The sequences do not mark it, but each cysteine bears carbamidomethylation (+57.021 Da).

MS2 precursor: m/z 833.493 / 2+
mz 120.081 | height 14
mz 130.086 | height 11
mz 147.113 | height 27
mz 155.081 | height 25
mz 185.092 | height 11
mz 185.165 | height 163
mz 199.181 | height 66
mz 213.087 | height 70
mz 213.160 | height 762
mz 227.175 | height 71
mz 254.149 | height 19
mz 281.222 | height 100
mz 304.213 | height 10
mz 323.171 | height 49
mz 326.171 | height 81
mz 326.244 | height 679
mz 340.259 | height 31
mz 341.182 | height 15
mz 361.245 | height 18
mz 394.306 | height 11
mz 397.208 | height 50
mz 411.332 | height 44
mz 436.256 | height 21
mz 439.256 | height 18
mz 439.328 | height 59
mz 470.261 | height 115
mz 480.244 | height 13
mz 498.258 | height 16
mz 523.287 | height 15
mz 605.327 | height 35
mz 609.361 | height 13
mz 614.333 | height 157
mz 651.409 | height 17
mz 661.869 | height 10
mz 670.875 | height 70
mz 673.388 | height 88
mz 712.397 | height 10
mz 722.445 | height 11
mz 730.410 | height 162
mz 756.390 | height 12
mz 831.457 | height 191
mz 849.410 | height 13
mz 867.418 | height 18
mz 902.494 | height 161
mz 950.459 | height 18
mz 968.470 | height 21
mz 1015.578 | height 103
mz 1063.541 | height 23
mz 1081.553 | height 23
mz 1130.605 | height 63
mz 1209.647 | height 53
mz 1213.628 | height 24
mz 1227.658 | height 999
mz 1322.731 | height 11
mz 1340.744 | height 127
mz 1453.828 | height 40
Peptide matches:
* VLILPDLATGPSQTIK, 99%
PTMs: none | Formula: C76H132N18O23 | Monoisotopic mass: 1664.9713 Da | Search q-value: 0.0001 | Protein: Bifunctional purine biosynthesis protein PurH (purH, P74741) | Protein positions: 350-365 | Protein's organism: Synechocystis sp. | Residues the ladder does not order: V1-L2, P11-Q13, T14-I15
Assignments: y1-NH3 (130.09) | y1 (147.11) | int. GP (155.08) | int. PS (185.09) | a2 (185.17) | int. LI-CO (199.18) | int. PD (213.09) | b2 (213.16) | int. LI (227.18) | int. LPD (326.17) | b3 (326.24) | int. LIL (340.26) | y3 (361.25) | int. PDLA (397.21) | a4 (411.33) | int. ILPD (439.26) | b4 (439.33) | int. PDLAT (498.26) | y12-H2O++ (605.33) | y12++ (614.33) | b6 (651.41) | y13-H2O++ (661.87) | y13++ (670.88) | y6 (673.39) | y7-H2O (712.40) | y7 (730.41) | y8 (831.46) | y9 (902.49) | y10 (1015.58) | y11 (1130.61) | y12-H2O (1209.65) | y12 (1227.66) | y13-H2O (1322.73) | y13 (1340.74) | y14 (1453.83)

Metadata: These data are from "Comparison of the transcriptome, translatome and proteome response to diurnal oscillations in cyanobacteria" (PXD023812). Source species: Synechocystis sp. PCC 6803 substr. GT-I. Experimental condition: strain: PCC 6803 substrain GT-I; material: cells; medium: BG-11; setting: turbidostat photobioreactor, artificial day-night light regime, 7% CO2. Protease: trypsin. Acquired on Q Exactive HF with HCD.